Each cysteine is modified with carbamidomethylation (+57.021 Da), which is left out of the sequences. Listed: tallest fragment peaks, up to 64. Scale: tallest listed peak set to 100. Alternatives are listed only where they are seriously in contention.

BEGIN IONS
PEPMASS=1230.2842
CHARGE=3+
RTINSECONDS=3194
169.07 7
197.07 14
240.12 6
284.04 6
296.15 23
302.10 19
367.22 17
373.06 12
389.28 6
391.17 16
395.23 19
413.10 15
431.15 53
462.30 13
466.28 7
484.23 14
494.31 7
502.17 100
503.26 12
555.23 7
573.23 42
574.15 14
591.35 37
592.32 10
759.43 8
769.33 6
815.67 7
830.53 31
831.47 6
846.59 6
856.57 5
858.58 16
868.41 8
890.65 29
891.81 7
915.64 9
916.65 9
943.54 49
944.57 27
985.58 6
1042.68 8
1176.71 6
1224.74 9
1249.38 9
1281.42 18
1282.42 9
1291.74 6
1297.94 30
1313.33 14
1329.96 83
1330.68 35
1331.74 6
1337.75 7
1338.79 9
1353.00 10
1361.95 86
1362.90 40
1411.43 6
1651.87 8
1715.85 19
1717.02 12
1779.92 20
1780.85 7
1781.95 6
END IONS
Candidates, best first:
  [Acetyl]-SGDEAAPVVVPPPVAEPAAIPEDM[Oxidation]DLM[Oxidation]TALELTLR (good)
Mods: acetylation on the N-terminus, oxidation on M24 and oxidation on M27 | Chemical formula: C161H262N38O56S2 | Error: +1.2 ppm | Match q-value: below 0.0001 | Source protein: Small ribosomal subunit protein eS12z (RPS12A, Q9S9P1) | Location: 2-36 | Taxon: Arabidopsis thaliana | Neutral mass: 3687.831 Da
Annotated peaks: 502.17 (b5); 1361.95 (y25^2+); 431.15 (b4); 573.23 (b6); 1779.92 (y15); 302.10 (b3); 413.10 (b4-H2O); 1313.33 (y24^2+); 574.15 (b6 isotope); 373.06 (y6^2+); 503.26 (b5 isotope); 916.65 (y8); 868.41 (b9); 815.67 (y7); 555.23 (b6-H2O); 169.07 (b2-H2O); 1780.85 (y15 isotope); 769.33 (b8); 389.28 (y3); 1411.43 (y26^2+); 1291.74 (y11); 1176.71 (y10); 284.04 (b3-H2O)

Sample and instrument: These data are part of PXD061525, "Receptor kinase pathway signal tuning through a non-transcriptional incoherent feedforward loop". Origin (species): Arabidopsis thaliana. The study asks how CLE45 peptide signalling through the receptor kinase BAM3 regulates its downstream effector MAKR5 in Arabidopsis vascular development. MAKR5-GFP was immunoprecipitated from wild-type or bam3-2 backgrounds after mock or CLE45 treatment in three experiments (roots, seedlings, VISUAL-assay cotyledons). Interactors and MAKR5 phosphorylation were analysed by LC-MS/MS. Conditions of this sample: treatment: CLE45 peptide; material: roots; dose: 20 nM; time: 3 h treatment; extract: anti-GFP immunoprecipitate, gel lane 15-250 kDa. The proteins were cleaved with trypsin. MS used: Orbitrap Fusion. Fragment tolerance: 0.5 m/z.